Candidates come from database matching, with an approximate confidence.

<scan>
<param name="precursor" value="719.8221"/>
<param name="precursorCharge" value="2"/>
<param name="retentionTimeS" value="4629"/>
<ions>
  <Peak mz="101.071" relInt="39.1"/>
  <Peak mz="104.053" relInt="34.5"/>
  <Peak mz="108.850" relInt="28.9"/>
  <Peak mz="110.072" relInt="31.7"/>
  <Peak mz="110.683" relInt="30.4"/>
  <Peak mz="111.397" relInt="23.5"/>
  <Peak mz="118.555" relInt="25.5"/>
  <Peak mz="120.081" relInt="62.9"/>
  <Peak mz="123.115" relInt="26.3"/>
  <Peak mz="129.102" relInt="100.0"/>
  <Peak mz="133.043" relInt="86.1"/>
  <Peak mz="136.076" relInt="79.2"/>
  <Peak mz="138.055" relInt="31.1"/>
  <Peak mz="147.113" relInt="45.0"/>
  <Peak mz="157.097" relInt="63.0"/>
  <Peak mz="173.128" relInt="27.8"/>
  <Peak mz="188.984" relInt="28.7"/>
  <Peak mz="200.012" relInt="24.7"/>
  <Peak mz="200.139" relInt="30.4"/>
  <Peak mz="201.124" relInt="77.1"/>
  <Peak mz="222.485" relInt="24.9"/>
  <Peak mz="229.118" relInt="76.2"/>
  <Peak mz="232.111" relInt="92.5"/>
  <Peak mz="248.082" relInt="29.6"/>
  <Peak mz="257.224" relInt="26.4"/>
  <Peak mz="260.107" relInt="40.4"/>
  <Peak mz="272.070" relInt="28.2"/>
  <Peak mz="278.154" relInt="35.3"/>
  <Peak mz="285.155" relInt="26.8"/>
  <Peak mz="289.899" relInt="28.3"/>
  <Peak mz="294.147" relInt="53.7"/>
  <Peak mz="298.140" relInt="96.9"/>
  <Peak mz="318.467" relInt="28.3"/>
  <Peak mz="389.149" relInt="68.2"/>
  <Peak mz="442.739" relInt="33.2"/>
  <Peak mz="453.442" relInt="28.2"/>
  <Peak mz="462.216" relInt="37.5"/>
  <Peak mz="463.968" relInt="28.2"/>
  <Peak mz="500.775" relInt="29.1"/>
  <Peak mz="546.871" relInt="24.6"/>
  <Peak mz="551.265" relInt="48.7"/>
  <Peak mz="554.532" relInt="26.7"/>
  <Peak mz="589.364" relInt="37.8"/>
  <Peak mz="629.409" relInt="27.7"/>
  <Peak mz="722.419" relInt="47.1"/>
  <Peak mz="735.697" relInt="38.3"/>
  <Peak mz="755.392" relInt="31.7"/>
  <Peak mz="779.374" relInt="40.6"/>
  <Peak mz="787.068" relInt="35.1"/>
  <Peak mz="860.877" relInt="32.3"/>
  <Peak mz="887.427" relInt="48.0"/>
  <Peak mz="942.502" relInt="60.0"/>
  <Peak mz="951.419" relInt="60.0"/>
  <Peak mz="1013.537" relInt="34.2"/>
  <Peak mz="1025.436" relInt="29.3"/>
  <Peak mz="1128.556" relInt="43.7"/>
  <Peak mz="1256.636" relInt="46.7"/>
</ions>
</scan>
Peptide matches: {"VEC(cam)VGDDIAWM(ox)K": 0.98}
Formula: C61H95N15O21S2 | Calculated monoisotopic mass: 1437.6268 Da | Error: +2.0 ppm | Backbone bonds with an ion: 7 of 11 | Precursor neutral mass: 1437.630 Da
What each peak is: 147.113 -> y1, 294.147 -> y2, 551.265 -> y4, 779.374 -> y6, 951.419 -> y8, 229.118 -> b2, 389.149 -> b3, 129.102 -> y1-H2O, 462.216 -> y3-H2O, 887.427 -> y8-CH4SO, 201.124 -> a2, 104.053 -> imm(M), 133.043 -> imm(C(cam))

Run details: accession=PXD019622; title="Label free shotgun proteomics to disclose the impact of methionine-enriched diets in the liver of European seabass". The sample was taken from Dicentrarchus labrax. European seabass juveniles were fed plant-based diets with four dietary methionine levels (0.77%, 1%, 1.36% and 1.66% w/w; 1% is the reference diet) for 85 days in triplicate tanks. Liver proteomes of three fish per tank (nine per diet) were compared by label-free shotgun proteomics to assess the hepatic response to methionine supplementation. Digestion was done with trypsin. The instrument in this experiment was Q Exactive.